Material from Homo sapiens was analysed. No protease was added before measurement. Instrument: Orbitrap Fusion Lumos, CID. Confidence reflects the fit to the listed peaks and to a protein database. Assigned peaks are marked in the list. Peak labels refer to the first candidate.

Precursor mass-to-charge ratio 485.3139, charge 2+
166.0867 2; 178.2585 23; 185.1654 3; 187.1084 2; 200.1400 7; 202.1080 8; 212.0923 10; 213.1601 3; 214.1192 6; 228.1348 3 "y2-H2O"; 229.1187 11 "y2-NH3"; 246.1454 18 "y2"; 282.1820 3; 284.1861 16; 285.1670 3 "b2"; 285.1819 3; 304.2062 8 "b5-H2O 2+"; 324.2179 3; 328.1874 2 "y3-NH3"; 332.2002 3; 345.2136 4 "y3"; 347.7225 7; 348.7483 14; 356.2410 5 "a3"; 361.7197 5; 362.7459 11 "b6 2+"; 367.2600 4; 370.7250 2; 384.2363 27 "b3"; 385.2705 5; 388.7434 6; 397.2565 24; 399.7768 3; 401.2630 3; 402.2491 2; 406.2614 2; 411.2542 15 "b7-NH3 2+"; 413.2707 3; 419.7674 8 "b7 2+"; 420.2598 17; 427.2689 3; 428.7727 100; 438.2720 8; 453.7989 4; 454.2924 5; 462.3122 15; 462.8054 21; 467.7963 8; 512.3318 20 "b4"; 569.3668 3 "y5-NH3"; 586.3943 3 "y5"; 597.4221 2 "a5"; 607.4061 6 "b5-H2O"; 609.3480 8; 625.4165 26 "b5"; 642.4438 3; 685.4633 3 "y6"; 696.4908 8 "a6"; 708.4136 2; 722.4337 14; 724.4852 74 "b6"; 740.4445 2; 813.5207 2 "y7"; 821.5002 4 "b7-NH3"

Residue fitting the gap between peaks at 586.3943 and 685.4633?
Gap 99.0690: valine (V), residue mass 99.0684.

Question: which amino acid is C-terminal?
Leucine or isoleucine, L/I.

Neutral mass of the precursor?
968.613 Da [(m/z − 1.00728) × 2].

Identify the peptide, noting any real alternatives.
RQVKLVNI (prob. 0.99)

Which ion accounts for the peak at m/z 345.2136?
m/z 345.2136 corresponds to y3, i.e. the last 3 residues (VNI), charge 1+.

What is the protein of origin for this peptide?
Plectin (PLEC, Q15149), residues 250 to 257; it is shared, with other genes numbering 2.